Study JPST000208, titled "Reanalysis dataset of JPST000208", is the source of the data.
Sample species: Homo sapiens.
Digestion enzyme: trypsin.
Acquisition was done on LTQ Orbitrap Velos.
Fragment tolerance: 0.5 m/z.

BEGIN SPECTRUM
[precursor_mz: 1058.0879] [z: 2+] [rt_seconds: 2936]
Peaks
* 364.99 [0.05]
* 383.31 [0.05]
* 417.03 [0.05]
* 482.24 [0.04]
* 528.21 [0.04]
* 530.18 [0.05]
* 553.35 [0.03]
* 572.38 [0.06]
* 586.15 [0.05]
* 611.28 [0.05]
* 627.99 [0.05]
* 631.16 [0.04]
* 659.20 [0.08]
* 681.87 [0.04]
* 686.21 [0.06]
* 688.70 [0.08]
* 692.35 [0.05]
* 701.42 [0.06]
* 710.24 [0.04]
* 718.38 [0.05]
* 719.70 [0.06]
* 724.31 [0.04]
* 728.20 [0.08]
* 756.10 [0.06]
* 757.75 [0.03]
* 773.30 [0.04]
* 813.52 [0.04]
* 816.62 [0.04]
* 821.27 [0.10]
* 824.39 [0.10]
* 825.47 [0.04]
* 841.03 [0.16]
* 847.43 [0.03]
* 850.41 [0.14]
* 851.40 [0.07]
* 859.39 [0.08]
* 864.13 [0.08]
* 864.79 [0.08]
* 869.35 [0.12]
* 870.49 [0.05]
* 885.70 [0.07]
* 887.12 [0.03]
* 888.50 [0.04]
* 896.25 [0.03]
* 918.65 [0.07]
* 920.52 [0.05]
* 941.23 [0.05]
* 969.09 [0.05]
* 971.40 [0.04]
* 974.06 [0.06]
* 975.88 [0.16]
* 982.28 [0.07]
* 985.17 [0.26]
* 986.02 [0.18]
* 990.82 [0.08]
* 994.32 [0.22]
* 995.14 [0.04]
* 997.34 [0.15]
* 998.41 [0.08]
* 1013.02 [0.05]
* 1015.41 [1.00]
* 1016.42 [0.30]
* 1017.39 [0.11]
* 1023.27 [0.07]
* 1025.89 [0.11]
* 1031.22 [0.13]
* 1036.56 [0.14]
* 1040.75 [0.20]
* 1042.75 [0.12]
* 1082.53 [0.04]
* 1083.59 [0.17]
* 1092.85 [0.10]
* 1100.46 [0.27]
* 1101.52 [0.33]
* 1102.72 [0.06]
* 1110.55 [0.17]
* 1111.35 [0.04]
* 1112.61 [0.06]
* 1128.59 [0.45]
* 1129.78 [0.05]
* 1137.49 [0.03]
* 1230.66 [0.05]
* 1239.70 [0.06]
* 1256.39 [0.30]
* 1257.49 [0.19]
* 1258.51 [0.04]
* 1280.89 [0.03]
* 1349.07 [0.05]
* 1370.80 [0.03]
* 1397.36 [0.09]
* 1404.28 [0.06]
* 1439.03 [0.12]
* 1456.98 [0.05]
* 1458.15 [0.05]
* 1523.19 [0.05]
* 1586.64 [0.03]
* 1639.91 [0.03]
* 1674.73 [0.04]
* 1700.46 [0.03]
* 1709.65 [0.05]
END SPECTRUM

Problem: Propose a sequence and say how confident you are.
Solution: SLSELESLKLPAESNEKIK
Estimated confidence: high

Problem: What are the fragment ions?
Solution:
mz,ion
417.03,b4
530.18,b5
659.20,b6
728.20,b7-H2O
841.03,y15-H2O++ or b8-H2O
847.43,y7
850.41,y15++
859.39,b8
985.17,b18++
997.34,y9-H2O
998.41,y9-H2O isotope
1015.41,y9
1016.42,y9 isotope
1082.53,b10-H2O
1083.59,b10-NH3
1100.46,b10
1110.55,y10-H2O
1111.35,y10-H2O isotope
1128.59,y10
1129.78,y10 isotope
1256.39,y11
1257.49,y11 isotope
1709.65,b16-H2O

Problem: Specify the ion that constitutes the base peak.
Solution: The ion observed at m/z 1015.41 is y9. It represents the last 9 residues (PAESNEKIK), charge 1+.

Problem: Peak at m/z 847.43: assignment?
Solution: m/z 847.43 corresponds to y7, i.e. the last 7 residues (ESNEKIK), charge 1+.